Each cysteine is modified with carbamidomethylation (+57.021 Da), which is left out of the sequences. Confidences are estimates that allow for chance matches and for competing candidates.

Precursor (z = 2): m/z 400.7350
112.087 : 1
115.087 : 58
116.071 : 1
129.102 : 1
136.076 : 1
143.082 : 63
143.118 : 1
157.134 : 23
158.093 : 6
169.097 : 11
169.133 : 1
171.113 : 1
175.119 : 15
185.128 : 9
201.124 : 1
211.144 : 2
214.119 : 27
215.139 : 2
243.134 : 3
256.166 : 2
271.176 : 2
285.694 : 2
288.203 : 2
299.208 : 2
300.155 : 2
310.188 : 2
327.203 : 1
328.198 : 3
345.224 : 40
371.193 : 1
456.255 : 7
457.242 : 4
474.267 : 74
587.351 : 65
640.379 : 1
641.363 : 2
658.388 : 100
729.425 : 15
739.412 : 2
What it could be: {"AALAQ[Deamidated]GLR": "75%"}
Fragment assignments: [(175.119, "y1"), (288.203, "y2"), (345.224, "y3"), (474.267, "y4"), (658.388, "y6"), (729.425, "y7"), (143.082, "b2"), (256.166, "b3"), (327.203, "b4"), (158.093, "y1-NH3"), (271.176, "y2-NH3"), (328.198, "y3-NH3"), (456.255, "y4-H2O"), (457.242, "y4-NH3"), (641.363, "y6-NH3"), (115.087, "a2"), (299.208, "a4"), (143.118, "internal-GL-CO"), (157.134, "internal-AL-CO"), (171.113, "internal-GL"), (185.128, "internal-AL"), (300.155, "internal-Q[Deamidated]GL"), (371.193, "internal-LAQ[Deamidated]G"), (112.087, "immonium R-NH3")]

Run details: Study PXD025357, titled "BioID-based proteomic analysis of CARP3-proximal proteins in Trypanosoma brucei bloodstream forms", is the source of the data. Organism of origin: Trypanosoma brucei. Sample conditions: material: cells; time: bloodstream form. Proteins were digested with trypsin. The data come from Q Exactive. Peaks come from MaxQuant's processed lists, in which most multiply charged fragments are given as 1+.